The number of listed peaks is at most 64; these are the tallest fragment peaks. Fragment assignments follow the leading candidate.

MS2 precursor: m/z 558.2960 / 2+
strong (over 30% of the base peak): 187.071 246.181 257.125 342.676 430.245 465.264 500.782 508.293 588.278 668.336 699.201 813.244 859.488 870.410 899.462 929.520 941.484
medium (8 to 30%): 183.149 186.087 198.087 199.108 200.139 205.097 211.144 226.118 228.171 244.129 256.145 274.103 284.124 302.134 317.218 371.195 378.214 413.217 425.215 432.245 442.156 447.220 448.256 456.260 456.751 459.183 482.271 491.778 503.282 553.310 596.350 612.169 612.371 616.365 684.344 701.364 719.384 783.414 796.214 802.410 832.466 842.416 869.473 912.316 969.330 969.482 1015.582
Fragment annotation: [(246.181, "y2 +VK"), (448.256, "y3 +W(+15.99)"), (719.384, "y5 +RD"), (832.466, "y6 +I"), (929.520, "y7 +P"), (465.264, "y7^2"), (500.782, "y8^2 +A"), (187.071, "b2 +DA"), (284.124, "b3 +P"), (553.310, "b5 +IR"), (668.336, "b6 +D"), (870.410, "b7 +W(+15.99)"), (969.482, "b8 +V"), (228.171, "y2-H2O"), (430.245, "y3-H2O"), (456.260, "y7-H2O^2"), (456.751, "y7-NH3^2"), (491.778, "y8-H2O^2"), (842.416, "a7"), (941.484, "a8"), (482.271, "internal PIRD"), (684.344, "internal PIRDW(+15.99)"), (783.414, "internal PIRDW(+15.99)V")]
Plausible peptides:
1. DAPIRDW(+15.99)VK (prob. 90%)
Modified residues: oxidation on W7; Calculated monoisotopic mass: 1114.5771 Da; Intensity explained: 43%; Cleavages seen: 8 of 8; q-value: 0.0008; Protein match: Isocitrate dehydrogenase [NADP] (icd, Q8KFH5); Location: 464-472; Organism: Chlorobaculum tepidum

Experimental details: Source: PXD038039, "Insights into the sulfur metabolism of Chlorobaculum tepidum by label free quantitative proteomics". organism=Chlorobaculum tepidum TLS. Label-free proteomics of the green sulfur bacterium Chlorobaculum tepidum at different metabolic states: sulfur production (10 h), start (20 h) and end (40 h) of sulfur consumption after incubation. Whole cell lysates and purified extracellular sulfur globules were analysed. Cleaved with trypsin. Which fragmentation method? HCD.